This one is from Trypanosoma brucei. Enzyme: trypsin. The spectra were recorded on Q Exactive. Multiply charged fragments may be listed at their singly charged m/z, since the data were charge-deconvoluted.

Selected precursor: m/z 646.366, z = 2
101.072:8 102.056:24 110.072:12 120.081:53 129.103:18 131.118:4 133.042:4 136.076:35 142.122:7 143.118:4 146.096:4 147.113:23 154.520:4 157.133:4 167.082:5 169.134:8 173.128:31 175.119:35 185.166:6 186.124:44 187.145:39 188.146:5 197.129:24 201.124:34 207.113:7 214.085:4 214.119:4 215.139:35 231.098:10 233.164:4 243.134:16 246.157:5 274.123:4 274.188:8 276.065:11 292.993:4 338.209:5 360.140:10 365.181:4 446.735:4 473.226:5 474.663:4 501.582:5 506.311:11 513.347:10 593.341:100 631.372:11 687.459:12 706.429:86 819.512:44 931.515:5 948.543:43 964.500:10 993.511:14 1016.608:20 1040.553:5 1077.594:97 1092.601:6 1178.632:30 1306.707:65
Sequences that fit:
#1 ITEELLSFIAR 99%
Mods: none
Chemical formula: C59H98N14O18
Theoretical neutral mass: 1290.7184 Da
Intensity explained: 64%
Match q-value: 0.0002
Protein match: Bromo domain-containing protein (Tb11.01.5000, Q382J7)
Residues: 626-636
Species: Trypanosoma brucei
Measured neutral mass: 1290.717 Da
Peak annotations: y5 = 593.34, y9 = 1077.59, y6 = 706.43, imm F = 120.08, y7 = 819.51, y8 = 948.54, a2 = 187.15, y1 = 175.12, b2 = 215.14, int. LS = 201.12, int. LS-CO = 173.13, y10 = 1178.63, imm E = 102.06, b2-H2O = 197.13, int. EL = 243.13, y4 = 506.31, int. TEE = 360.14, int. TE = 231.10, b4 = 473.23, y2 = 246.16, a2 iso1 = 188.15